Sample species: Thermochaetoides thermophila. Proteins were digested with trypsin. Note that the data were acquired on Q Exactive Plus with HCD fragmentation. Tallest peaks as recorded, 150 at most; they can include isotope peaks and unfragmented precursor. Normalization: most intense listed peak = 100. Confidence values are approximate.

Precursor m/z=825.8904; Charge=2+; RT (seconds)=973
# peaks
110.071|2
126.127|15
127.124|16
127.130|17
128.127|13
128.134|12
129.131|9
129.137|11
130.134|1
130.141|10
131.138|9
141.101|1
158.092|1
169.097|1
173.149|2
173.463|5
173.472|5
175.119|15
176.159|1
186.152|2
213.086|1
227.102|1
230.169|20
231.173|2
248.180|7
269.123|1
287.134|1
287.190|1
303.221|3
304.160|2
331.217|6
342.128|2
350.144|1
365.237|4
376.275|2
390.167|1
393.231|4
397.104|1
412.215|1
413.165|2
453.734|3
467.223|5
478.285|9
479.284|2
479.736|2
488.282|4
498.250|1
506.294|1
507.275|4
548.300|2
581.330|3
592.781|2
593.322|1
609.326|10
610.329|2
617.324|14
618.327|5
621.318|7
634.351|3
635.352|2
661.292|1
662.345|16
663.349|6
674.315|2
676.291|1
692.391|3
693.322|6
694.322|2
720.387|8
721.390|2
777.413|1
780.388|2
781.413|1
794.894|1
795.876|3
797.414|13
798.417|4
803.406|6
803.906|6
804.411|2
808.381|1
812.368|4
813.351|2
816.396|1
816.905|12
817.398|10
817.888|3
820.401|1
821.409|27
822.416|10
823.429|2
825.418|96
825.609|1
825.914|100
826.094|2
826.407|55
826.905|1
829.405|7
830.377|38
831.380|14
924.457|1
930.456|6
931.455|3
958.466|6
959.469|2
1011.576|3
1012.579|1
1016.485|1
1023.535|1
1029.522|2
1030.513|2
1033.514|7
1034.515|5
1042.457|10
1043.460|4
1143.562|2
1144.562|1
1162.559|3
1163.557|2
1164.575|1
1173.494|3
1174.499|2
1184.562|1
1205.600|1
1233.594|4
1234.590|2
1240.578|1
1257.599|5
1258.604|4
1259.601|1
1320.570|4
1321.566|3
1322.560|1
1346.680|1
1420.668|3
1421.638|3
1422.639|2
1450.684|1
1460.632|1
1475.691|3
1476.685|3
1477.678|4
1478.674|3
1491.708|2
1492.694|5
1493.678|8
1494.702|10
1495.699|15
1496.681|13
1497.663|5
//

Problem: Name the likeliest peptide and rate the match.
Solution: (+229.16)-TFMPDHPEYER, 99%

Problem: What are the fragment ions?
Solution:
110.071 immonium H
126.127 reporter ion
127.124 reporter ion
127.130 reporter ion
128.127 reporter ion
128.134 reporter ion
129.131 reporter ion
129.137 reporter ion
130.134 reporter ion
130.141 reporter ion
131.138 reporter ion
158.092 y1-NH3
175.119 y1
230.169 intact tag
231.173 intact tag+i
287.134 y2-NH3
303.221 a1
304.160 y2
331.217 b1
350.144 internal PDH
390.167 internal PEY
467.223 y3
478.285 b2
479.284 b2+i
479.736 b6²⁺
581.330 a3
592.781 b8²⁺
609.326 b3
610.329 b3+i
674.315 b9²⁺
676.291 y5-NH3
693.322 y5
694.322 y5+i
812.368 y6-H2O
813.351 y6-NH3
821.409 b5
822.416 b5+i
830.377 y6
831.380 y6+i
958.466 b6
959.469 b6+i
1042.457 y8
1043.460 y8+i
1173.494 y9
1174.499 y9+i
1184.562 b8
1320.570 y10
1321.566 y10+i
1322.560 y10+2i
Looks chimeric with: (+229.16)-YNNVTPDEAIER (2+, m/z 825.42): y4 488.282, b2 507.275, y5 617.324, b3 621.318, b4 720.387, y7 829.405, y8 930.456, y9 1029.522, b7 1033.514, y10 1143.562, b8 1162.559, b9 1233.594, y11 1257.599, b10 1346.680